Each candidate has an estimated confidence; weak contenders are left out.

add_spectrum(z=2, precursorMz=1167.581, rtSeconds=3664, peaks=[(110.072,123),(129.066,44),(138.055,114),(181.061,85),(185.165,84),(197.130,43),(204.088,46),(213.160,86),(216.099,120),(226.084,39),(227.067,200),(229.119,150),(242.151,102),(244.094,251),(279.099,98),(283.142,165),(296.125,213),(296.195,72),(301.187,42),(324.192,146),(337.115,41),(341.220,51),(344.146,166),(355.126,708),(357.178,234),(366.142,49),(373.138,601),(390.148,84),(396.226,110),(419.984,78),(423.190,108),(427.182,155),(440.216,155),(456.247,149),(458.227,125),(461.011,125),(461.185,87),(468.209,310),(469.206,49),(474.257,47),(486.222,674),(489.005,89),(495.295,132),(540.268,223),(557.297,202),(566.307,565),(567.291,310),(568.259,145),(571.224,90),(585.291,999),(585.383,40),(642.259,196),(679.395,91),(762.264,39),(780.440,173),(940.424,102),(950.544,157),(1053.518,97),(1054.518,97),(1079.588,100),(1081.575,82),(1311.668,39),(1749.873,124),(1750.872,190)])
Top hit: EDQLVPGQLVAMLQGIASGMNY (0.90)
Formula: C101H164N26O33S2
Share of listed intensity explained: 65%
Protein match: Ephrin type-A receptor 1 (EPHA1, P21709)
Species: Homo sapiens
Residues whose order the peaks leave open: E1-Q3, P6-V10, A11-M12, Q14-I16, S18-M20, N21-Y22
Peaks accounted for: [(185.165, "int. LV-28"), (197.130, "int. VP"), (213.160, "int. LV"), (216.099, "int. ASG"), (227.067, "b2-18"), (242.151, "int. QL"), (244.094, "int. DQ"), (279.099, "y2-17"), (283.142, "int. PGQ"), (296.125, "y2"), (341.220, "int. QLV"), (355.126, "b3-18"), (357.178, "int. DQL"), (373.138, "b3"), (390.148, "int. SGMN"), (396.226, "int. PGQL"), (456.247, "int. DQLV"), (458.227, "a4"), (468.209, "b4-18"), (486.222, "b4"), (495.295, "int. PGQLV"), (557.297, "a5"), (568.259, "b5-17"), (571.224, "y5"), (585.291, "b5"), (642.259, "y6"), (940.424, "y9"), (1053.518, "y10"), (1054.518, "y10 13C"), (1079.588, "b10"), (1749.873, "y17"), (1750.872, "y17 13C")]

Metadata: Origin (species): Homo sapiens. Fragmentation was carried out by HCD.